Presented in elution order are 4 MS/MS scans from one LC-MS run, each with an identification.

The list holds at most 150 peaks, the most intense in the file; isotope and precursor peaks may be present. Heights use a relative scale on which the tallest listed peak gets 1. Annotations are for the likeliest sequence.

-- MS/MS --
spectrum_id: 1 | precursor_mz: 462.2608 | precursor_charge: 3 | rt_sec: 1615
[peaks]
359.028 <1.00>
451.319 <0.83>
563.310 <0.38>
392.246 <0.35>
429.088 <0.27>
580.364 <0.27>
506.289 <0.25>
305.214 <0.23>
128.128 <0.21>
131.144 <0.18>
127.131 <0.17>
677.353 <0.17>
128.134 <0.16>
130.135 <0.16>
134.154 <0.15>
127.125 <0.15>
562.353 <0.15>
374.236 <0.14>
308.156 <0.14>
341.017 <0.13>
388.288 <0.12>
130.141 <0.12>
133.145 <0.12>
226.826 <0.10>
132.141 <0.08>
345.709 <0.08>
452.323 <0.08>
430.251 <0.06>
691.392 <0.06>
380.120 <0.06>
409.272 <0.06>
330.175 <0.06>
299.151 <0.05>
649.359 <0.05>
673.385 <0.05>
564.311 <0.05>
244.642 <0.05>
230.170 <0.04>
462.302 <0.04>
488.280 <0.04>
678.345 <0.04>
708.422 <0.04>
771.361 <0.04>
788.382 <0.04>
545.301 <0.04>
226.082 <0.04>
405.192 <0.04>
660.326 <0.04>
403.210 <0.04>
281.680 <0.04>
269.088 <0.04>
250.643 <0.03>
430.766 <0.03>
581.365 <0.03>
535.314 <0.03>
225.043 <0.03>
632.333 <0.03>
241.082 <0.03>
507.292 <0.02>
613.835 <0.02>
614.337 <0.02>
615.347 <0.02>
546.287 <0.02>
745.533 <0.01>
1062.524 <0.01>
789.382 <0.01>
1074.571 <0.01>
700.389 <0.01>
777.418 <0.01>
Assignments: y1 (451.319), b3 (563.310), b1 (392.246), y2 (580.364), b2 (506.289), whole tag (305.214), tag reporter (128.128), tag reporter (131.144), tag reporter (127.131), b4 (677.353), tag reporter (128.134), tag reporter (130.135), tag reporter (134.154), tag reporter (127.125), y2-H2O (562.353), tag reporter (130.141), tag reporter (133.145), tag reporter (132.141), y3-H2O^2 (345.709), y1 iso1 (452.323), y3-NH3 (691.392), a4 (649.359), b3 iso1 (564.311), b2-H2O (488.280), y3 (708.422), b5-NH3 (788.382), b3-H2O (545.301), b4-NH3 (660.326), y2-H2O^2 (281.680), y2 iso1 (581.365), a3 (535.314), b2 iso1 (507.292), b3-NH3 (546.287), b5-NH3 iso1 (789.382)
Best hit: [+304.2071]-SNGNQEK[+304.2071]
Match probability: 0.99
Share of listed intensity explained: 62%
Bond coverage: 6 of 6
Neutral mass: 1383.761 Da
Stretches of unproven order: none

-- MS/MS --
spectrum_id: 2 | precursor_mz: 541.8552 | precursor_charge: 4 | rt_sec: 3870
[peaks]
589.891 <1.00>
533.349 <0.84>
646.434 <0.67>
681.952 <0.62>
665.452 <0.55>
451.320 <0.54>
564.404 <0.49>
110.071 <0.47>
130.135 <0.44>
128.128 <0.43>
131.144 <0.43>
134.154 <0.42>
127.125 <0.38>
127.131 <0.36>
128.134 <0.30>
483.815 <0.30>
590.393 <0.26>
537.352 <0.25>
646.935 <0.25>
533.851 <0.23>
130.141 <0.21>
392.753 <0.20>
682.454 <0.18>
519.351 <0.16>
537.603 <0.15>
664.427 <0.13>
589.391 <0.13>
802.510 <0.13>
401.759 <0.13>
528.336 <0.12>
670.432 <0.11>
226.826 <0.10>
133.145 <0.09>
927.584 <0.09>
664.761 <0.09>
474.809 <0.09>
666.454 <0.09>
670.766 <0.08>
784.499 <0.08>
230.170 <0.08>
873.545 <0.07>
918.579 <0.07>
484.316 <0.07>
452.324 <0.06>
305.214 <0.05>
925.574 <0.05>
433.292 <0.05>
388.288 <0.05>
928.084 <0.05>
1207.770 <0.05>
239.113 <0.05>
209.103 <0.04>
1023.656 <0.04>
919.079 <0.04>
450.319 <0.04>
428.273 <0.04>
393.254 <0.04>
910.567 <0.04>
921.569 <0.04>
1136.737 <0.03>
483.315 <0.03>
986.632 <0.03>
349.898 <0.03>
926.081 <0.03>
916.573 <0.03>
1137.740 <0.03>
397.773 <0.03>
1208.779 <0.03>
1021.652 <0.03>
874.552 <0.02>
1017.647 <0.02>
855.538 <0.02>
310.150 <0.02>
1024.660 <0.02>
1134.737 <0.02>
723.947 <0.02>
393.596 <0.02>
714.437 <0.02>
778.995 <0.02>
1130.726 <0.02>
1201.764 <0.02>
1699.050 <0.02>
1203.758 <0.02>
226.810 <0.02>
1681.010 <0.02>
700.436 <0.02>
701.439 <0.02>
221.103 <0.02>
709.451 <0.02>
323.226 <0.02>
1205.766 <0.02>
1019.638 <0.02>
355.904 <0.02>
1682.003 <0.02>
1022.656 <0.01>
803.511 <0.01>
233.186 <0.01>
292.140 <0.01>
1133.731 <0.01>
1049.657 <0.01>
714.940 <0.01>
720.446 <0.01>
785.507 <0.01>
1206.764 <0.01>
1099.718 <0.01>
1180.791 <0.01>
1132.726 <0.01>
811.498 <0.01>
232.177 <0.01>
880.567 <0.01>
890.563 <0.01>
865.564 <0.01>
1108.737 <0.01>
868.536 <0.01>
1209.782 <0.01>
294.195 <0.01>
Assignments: b6^2 (589.891), b5^2 (533.349), b7^2 (646.434), b8^2 (681.952), y3 (665.452), y1 (451.320), y2 (564.404), imm. H (110.071), tag reporter (130.135), tag reporter (128.128), tag reporter (131.144), tag reporter (134.154), tag reporter (127.125), tag reporter (127.131), tag reporter (128.134), b4^2 (483.815), b6^2 iso1 (590.393), parent-H2O^4 (537.352), b7^2 iso1 (646.935), b5^2 iso1 (533.851), tag reporter (130.141), y4-H2O^2 (392.753), b8^2 iso1 (682.454), parent-NH3^4 (537.603), y4 (802.510), y4^2 (401.759), tag reporter (133.145), b4-H2O^2 (474.809), y3 iso1 (666.454), y4-H2O (784.499), y5 (873.545), b4^2 iso1 (484.316), y1 iso1 (452.324), whole tag (305.214), b3^2 (433.292), internal HT (239.113), internal AH (209.103), y5-H2O^2 (428.273), y4-H2O^2 iso1 (393.254), y6 (986.632), b2^2 (397.773), y5 iso1 (874.552), y5-H2O (855.538), internal AHT (310.150), internal HT-H2O (221.103), y4 iso1 (803.511), internal AHT-H2O (292.140), y4-H2O iso1 (785.507), y7 (1099.718)
Best hit: [+304.2071]-GK[+304.2071]ATVILAHTIK[+304.2071]
Match probability: 0.99
Share of listed intensity explained: 82%
Bond coverage: 10 of 11
Neutral mass: 2163.392 Da
Stretches of unproven order: G1-K2

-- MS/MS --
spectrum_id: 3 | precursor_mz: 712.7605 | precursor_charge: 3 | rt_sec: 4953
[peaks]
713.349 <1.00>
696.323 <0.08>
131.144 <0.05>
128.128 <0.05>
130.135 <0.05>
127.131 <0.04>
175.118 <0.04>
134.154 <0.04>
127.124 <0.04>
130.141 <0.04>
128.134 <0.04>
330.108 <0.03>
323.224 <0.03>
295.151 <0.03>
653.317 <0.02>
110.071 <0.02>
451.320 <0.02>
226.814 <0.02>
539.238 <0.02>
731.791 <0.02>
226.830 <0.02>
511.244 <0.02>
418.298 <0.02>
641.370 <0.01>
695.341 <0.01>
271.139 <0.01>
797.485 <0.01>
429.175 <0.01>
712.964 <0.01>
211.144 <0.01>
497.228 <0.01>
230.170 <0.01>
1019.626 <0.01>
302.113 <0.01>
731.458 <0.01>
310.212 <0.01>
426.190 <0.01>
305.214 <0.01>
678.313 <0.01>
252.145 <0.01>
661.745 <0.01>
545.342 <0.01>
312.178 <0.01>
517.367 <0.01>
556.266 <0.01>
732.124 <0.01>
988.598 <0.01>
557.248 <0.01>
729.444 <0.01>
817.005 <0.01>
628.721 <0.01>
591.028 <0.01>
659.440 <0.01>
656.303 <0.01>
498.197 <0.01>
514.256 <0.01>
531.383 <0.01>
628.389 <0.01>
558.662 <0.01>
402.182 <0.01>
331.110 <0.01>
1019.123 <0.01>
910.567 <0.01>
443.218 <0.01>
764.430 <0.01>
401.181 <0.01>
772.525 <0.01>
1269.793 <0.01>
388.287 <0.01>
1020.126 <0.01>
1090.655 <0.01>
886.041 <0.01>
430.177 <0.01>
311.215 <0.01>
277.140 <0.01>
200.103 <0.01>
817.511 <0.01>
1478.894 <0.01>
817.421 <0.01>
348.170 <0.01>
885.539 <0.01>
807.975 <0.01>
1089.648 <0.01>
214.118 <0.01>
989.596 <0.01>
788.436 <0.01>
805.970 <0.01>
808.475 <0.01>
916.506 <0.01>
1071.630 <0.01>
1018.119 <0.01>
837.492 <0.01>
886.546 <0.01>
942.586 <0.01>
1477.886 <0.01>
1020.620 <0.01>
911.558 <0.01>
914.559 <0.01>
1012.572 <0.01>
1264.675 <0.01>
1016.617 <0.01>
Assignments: tag reporter (131.144), tag reporter (128.128), tag reporter (130.135), tag reporter (127.131), tag reporter (134.154), tag reporter (127.124), tag reporter (130.141), tag reporter (128.134), imm. H (110.071), y1 (451.320), b1 (418.298), y4 (797.485), whole tag (305.214), b6 (988.598), b3 (659.440), b2 (531.383), y5 (910.567), b4 (772.525), b7 iso1 (1090.655), b7 (1089.648), b6 iso1 (989.596), b7-H2O (1071.630)
Best hit: [+304.2071]-ILQITDTHLFAQK[+304.2071]
Match probability: 0.90
Share of listed intensity explained: 21%
Bond coverage: 9 of 12
Neutral mass: 2135.260 Da
Stretches of unproven order: T5-D6, F10-Q12

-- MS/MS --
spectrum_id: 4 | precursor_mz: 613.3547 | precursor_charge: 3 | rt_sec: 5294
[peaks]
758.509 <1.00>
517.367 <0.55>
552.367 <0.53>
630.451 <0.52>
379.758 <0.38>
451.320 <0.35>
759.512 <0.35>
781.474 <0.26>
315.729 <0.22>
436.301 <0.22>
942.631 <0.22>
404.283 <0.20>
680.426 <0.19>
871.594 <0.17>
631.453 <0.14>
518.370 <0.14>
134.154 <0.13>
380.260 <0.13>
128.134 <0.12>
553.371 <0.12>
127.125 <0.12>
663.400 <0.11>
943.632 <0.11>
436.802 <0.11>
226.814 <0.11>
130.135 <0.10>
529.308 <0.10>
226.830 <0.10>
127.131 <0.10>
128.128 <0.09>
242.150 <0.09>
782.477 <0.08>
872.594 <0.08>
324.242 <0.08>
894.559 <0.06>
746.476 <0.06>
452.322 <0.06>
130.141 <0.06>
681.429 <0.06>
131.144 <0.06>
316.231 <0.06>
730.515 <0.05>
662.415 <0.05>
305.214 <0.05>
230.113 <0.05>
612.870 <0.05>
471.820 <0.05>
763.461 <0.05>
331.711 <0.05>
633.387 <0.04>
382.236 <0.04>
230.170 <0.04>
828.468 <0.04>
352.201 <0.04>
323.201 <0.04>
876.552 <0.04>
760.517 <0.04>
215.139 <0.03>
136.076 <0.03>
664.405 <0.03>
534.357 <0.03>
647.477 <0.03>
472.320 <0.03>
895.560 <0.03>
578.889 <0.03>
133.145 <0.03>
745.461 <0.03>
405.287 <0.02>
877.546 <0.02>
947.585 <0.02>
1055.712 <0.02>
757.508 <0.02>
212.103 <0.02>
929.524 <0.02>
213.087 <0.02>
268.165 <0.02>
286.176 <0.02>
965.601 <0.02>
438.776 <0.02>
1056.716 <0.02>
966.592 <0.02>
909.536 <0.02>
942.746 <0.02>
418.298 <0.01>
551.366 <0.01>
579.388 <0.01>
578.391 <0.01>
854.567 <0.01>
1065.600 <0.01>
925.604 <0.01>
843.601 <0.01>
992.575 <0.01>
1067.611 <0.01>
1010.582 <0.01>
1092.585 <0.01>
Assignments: tag reporter (134.154), tag reporter (128.134), tag reporter (127.125), tag reporter (130.135), y5 (529.308), tag reporter (127.131), tag reporter (128.128), b5 (746.476), tag reporter (130.141), tag reporter (131.144), whole tag (305.214), b4 (633.387), y7 (828.468), imm. Y (136.076), tag reporter (133.145), y8 (929.524), b6 (909.536), b1 (418.298), b7-H2O (992.575), b7 (1010.582), y9 (1092.585)
Best hit: [+304.2071]-LASGLYTWLPTGVR
Match probability: 0.90
Share of listed intensity explained: 13%
Bond coverage: 6 of 13
Neutral mass: 1837.042 Da
Stretches of unproven order: A2-G4, W8-L9, P10-R14
Further peaks fit a co-eluting peptide: [+304.2071]-VLLQLALTQTK[+304.2071] [z=3] - y1 (451.320), b2 (517.367), y2 (552.367), b3 (630.451), y3 (680.426), b4 (758.509), y4 (781.474), b5 (871.594), y5 (894.559), b6 (942.631), y6 (965.601), b7 (1055.712)

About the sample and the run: Peptides were generated by digestion with trypsin. Run on Orbitrap Fusion Lumos.